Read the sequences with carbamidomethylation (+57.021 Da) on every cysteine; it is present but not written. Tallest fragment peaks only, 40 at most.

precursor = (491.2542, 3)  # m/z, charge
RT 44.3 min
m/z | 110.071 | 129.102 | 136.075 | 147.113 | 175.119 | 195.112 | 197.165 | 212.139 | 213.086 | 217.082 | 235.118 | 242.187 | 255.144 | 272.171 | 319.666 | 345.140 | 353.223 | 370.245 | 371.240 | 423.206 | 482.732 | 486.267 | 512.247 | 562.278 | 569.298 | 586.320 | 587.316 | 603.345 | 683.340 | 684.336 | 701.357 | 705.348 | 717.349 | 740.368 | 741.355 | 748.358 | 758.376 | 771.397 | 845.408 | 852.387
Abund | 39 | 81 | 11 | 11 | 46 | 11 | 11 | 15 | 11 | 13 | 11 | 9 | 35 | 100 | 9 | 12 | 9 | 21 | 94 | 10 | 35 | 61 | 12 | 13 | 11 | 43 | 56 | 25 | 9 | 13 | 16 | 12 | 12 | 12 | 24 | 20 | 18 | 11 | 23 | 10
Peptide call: KIQTDQGNTDVPR, 99%
Formula: C60H102N20O23; Calculated mass: 1470.7427 Da; Precursor error: -1.3 ppm; Cleavages seen: 10 of 12; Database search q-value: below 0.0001; Neutral mass: 1470.741 Da; Stretches of unproven order: K1-I2, T4-D5
Annotated peaks: 175.119 (y1), 217.082 (int(TD)), 242.187 (b2), 255.144 (y2-NH3), 272.171 (y2), 345.140 (int(QTD)), 370.245 (b3), 371.240 (y3), 486.267 (y4), 569.298 (b5-NH3), 586.320 (b5), 587.316 (y5), 683.340 (y6-H2O), 684.336 (y6-NH3), 701.357 (y6), 740.368 (y7-H2O), 741.355 (y7-NH3), 758.376 (y7), 771.397 (b7)

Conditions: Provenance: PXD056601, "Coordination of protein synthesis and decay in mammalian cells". Species: Mus musculus. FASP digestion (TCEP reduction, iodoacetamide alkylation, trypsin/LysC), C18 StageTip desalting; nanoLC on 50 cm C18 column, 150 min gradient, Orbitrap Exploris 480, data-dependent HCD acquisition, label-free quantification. Proteolysis: trypsin. Peptides were fragmented with HCD and the spectra were recorded on Orbitrap Exploris 480.